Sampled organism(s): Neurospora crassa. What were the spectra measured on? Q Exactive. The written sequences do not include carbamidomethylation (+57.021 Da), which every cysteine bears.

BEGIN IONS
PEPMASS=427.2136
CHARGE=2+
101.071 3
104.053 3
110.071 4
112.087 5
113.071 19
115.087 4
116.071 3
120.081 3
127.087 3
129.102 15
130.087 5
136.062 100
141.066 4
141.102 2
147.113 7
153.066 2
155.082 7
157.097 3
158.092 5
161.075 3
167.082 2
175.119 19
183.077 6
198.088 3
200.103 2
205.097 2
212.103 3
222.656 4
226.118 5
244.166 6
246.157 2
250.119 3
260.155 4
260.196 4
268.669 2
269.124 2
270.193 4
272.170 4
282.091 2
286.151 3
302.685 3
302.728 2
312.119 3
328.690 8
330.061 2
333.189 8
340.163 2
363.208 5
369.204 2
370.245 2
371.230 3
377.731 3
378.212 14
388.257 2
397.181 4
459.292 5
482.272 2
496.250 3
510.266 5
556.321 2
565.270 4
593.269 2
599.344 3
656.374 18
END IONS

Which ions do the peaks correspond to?
101.07 (imm. Q), 129.10 (a2), 130.09 (y1-NH3), 147.11 (y1), 157.10 (b2), 226.12 (b3-H3PO4), 260.20 (y2), 328.69 (y7-H3PO4^2+), 340.16 (y6-H2O^2+), 370.25 (y3-H2O), 371.23 (y3-NH3), 388.26 (y3), 459.29 (y4), 496.25 (b6-H3PO4), 599.34 (y6-H3PO4), 656.37 (y7-H3PO4)

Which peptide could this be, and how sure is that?
- VGS[Phospho]AAQLK	99%